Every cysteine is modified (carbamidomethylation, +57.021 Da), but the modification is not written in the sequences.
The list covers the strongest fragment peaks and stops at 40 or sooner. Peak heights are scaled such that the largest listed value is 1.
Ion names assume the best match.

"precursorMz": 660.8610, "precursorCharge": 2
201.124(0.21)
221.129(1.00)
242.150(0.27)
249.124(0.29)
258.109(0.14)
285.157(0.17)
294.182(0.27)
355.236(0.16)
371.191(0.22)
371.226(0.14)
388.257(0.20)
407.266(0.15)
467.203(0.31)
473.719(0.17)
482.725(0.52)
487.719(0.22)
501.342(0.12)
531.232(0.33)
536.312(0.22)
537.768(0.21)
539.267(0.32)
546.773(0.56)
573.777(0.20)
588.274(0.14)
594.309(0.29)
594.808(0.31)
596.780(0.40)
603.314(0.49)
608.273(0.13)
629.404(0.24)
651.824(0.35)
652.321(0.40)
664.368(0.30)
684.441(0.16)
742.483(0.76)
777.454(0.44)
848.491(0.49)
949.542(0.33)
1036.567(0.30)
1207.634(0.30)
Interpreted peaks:
285.157,b3
294.182,y2
371.191,internal IQE
407.266,y3
536.312,y4
664.368,y5
777.454,y6
848.491,y7
949.542,y8
1036.567,y9
1207.634,y11
Proposed peptides:
  IGNSTAIQEIFK, probability 70%
  IGNSTAIQELFK, probability 30%
Leucine and isoleucine cannot be told apart here.
Measured neutral mass: 1319.707 Da

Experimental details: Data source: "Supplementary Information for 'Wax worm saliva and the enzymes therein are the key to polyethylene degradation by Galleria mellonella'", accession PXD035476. Organism(s): Galleria mellonella. Sample details: material: saliva; time: larva; medium: beeswax. Proteins were subjected to digestion with trypsin. Spectra from Q Exactive HF.